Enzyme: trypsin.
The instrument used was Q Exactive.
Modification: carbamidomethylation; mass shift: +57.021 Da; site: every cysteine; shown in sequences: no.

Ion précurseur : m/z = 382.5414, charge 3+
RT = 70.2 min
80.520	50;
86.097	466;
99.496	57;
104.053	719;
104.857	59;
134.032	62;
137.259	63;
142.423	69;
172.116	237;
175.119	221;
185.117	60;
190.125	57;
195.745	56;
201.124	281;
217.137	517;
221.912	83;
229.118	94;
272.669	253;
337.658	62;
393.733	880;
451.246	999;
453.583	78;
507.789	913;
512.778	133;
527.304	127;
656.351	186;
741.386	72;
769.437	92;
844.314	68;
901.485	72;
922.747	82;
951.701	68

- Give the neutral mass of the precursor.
  1144.602 Da, from (m/z − 1.00728) × 3.

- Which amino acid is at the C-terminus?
  Arginine, written R.

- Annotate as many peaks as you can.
  - 86.097: immonium L/I
- 104.053: immonium M
- 175.119: y1
- 201.124: internal LD-28
- 217.137: a2
- 229.118: internal LD
- 272.669: y4(2+)
- 393.733: y6(2+)
- 451.246: y7(2+)
- 507.789: y8(2+)
- 527.304: y4-17
- 656.351: y5-17
- 769.437: y6-17
- 901.485: y7

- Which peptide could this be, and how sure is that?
  MLDLENRVR
Posterior probability: 99%